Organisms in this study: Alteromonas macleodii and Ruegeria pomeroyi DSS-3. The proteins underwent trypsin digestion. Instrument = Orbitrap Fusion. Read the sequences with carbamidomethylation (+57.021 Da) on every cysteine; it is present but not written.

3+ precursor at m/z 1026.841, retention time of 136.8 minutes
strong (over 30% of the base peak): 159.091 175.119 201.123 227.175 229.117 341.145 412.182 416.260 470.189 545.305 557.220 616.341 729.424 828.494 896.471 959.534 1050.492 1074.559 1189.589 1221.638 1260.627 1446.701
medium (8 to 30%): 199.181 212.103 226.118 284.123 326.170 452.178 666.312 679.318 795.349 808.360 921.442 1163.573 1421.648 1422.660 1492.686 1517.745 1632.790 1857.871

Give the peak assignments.
175.12 (y1 +R), 416.26 (y4 +GLA), 545.31 (y5 +E), 616.34 (y6 +A), 729.42 (y7 +L), 828.49 (y8 +V), 959.53 (y9 +M), 1074.56 (y10 +D), 1189.59 (y11 +D), 1260.63 (y12 +A), 1446.70 (y13 +W), 1517.75 (y14 +A), 1857.87 (y17 +PQD), 227.18 (b2 +LI), 896.47 (b9), 1221.64 (b12 +PVE), 199.18 (a2), 201.12 (int(IS)), 226.12 (int(PQ)), 229.12 (int(VE)), 284.12 (int(PAD)), 326.17 (int(PVE)), 341.15 (int(PQD)), 412.18 (int(PQDA)), 470.19 (int(EPQD)), 666.31 (int(PVEPQD)), 159.09 (imm W)

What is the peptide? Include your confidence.
LIISPADADPVEPQDAWADDMVLAEGLAR
How sure: highly likely
Could also be: nothing close

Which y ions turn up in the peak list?
y1, y4, y5, y6, y7, y8, y9, y10, y11, y12, y13, y14 and y17.

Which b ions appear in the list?
b2, b9 and b12.

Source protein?
Oxidoreductase, FAD-binding protein (SPO0642, Q5LVQ8, Ruegeria pomeroyi), residues 243 to 271.